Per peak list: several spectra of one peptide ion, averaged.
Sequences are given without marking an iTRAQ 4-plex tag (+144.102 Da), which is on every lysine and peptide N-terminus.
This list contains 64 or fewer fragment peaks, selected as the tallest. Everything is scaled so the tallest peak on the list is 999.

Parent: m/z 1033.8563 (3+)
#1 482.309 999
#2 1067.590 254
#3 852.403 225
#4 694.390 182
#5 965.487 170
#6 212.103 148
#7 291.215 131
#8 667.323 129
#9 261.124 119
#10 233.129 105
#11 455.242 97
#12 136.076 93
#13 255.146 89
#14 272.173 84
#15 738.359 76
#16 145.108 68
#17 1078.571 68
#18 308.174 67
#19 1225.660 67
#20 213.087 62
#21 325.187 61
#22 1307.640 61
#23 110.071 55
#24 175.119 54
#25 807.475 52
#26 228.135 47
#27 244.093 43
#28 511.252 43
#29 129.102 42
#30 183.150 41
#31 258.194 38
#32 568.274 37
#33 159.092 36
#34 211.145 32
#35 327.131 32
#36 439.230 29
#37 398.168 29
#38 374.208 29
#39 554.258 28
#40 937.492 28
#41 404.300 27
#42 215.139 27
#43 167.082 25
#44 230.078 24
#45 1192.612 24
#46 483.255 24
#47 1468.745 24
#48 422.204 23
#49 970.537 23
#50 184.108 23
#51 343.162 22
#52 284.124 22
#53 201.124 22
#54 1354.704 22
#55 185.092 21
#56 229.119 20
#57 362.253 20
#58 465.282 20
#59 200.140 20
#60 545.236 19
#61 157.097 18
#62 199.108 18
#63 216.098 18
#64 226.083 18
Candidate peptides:
* YFPDANLINDPNLNEGTPYLPDPLPR (confidence 0.99)
Chemical formula: C139[13C]3H211N34[15N]O43 | Theoretical neutral mass: 3098.5471 Da | Backbone bonds with an ion: 19 of 25 | Order not shown by the fragments: P3-D4, P11-L13, G16-T17, P21-D22, P23-L24
Ions assigned:
#1 482.309 999 = y(4)
#2 1067.590 254 = y(9)
#3 852.403 225 = b(6)
#4 694.390 182 = y(6)
#5 965.487 170 = b(7)
#6 212.103 148 = PN internal
#7 291.215 131 = ?
#8 667.323 129 = b(4)
#9 261.124 119 = PY internal
#10 233.129 105 = PY-CO internal
#11 455.242 97 = b(2)
#12 136.076 93 = imm(Y)
#13 255.146 89 = y(2)-NH3
#14 272.173 84 = y(2)
#15 738.359 76 = b(5)
#16 145.108 68 = cleaved tag
#17 1078.571 68 = b(8)
#18 308.174 67 = b(1)
#19 1225.660 67 = y(11)
#20 213.087 62 = PD internal
#21 325.187 61 = PNL internal
#22 1307.640 61 = b(10)
#23 110.071 55 = ?
#24 175.119 54 = y(1)
#25 807.475 52 = y(7)
#26 228.135 47 = NL internal
#27 244.093 43 = NE internal
#28 511.252 43 = PDANL internal
#29 129.102 42 = ?
#30 183.150 41 = LP-CO internal
#31 258.194 38 = ?
#32 568.274 37 = PNLNE internal
#33 159.092 36 = ?
#34 211.145 32 = LP internal
#35 327.131 32 = NDP internal
#36 439.230 29 = PNLN internal
#37 398.168 29 = PDAN internal
#38 374.208 29 = PYL internal
#39 554.258 28 = ?
#40 937.492 28 = a(7)
#41 404.300 27 = ?
#42 215.139 27 = ?
#43 167.082 25 = ?
#44 230.078 24 = ND internal
#45 1192.612 24 = b(9)
#46 483.255 24 = ?
#47 1468.745 24 = y(13)
#48 422.204 23 = ?
#49 970.537 23 = y(8)
#50 184.108 23 = PN-CO internal
#51 343.162 22 = IND internal
#52 284.124 22 = PDA internal
#53 201.124 22 = ?
#54 1354.704 22 = y(12)
#55 185.092 21 = PD-CO internal
#56 229.119 20 = ?
#57 362.253 20 = ?
#58 465.282 20 = y(4)-NH3
#59 200.140 20 = NL-CO internal
#60 545.236 19 = ?
#61 157.097 18 = ?
#62 199.108 18 = TP internal
#63 216.098 18 = NE-CO internal
#64 226.083 18 = NE-H2O internal

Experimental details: Sample from Plasmodium falciparum. How were the ions fragmented? By HCD.